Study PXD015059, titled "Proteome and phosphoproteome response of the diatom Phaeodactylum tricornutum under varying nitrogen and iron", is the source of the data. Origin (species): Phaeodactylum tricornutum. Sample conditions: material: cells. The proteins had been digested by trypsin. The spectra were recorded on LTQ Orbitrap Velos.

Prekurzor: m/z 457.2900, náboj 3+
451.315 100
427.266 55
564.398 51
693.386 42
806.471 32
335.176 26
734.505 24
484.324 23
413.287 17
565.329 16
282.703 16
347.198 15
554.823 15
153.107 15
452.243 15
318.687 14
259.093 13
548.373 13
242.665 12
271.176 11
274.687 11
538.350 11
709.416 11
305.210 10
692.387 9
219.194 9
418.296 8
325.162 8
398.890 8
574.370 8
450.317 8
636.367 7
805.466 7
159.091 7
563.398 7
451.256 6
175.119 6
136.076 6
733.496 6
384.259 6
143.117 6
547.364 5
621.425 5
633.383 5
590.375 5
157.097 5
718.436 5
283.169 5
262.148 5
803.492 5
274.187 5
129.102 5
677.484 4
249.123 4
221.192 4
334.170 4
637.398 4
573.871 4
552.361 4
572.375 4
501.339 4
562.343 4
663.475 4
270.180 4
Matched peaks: 451.315 (y1 +K[iTRAQ8plex]), 564.398 (y2 +L), 282.703 (y2²⁺), 677.484 (y3 +L), 734.505 (y4 +G), 452.243 (b1 +[iTRAQ8plex]-M[Oxidation]), 565.329 (b2 +L), 636.367 (b3 +A), 693.386 (b4 +G), 806.471 (b5 +L), 274.187 (y2-NH3²⁺), 305.210 (intact tag)
Match: [iTRAQ8plex]-M[Oxidation]LAGLLK[iTRAQ8plex] (90%)
Calculated mass: 1368.8624 Da; Precursor error: -10.4 ppm; Intensity explained: 41%; Backbone bonds with an ion: 6 of 6; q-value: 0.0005; Residues whose order the peaks leave open: none